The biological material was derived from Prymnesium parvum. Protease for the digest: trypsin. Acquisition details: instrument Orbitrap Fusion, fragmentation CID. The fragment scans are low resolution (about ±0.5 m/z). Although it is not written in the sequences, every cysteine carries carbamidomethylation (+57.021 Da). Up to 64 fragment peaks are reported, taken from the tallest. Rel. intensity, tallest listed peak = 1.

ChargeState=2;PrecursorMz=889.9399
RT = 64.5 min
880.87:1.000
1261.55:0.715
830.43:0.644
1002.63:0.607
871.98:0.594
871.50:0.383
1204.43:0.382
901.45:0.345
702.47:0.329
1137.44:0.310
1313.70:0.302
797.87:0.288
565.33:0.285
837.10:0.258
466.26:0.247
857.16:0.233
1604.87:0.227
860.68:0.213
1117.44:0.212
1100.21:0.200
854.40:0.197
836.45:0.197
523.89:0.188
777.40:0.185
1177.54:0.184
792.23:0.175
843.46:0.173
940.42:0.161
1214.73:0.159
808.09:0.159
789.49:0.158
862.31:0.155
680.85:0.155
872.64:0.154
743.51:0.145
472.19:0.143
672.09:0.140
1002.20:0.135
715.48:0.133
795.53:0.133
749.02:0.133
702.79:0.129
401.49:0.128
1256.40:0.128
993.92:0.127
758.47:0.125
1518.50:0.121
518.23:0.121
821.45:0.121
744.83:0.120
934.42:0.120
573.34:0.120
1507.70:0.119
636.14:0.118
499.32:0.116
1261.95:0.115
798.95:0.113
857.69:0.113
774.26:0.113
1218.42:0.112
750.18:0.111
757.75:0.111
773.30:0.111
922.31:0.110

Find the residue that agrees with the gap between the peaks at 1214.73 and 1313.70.
The gap is 98.97, which matches valine (V), residue mass 99.07.

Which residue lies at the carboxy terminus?
R, arginine.

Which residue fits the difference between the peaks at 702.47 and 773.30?
Difference 70.83, in line with alanine (A) (residue mass 71.04).

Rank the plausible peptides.
AISFVGSDTAGAHVYQR
Probability correct: 0.99

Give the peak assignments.
m/z 466.26: y3
m/z 518.23: b5
m/z 565.33: y4
m/z 680.85: y13++
m/z 702.47: y5
m/z 773.30: y6
m/z 777.40: b8
m/z 797.87: y15++
m/z 830.43: y7
m/z 854.40: y16++
m/z 880.87: precursor-H2O++
m/z 901.45: y8
m/z 1002.63: y9
m/z 1117.44: y10
m/z 1204.43: y11
m/z 1214.73: b13
m/z 1261.55: y12
m/z 1313.70: b14
m/z 1507.70: y14
m/z 1604.87: b16

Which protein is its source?
methylmalonate-semialdehyde dehydrogenase (CoA acylating) (AB1Y20_006034, A0AB34J4L3), residues 255 to 271.

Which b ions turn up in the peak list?
b5, b8, b13, b14 and b16.

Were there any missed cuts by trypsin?
It has none.

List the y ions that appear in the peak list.
y3, y4, y5, y6, y7, y8, y9, y10, y11, y12, y13, y14, y15 and y16.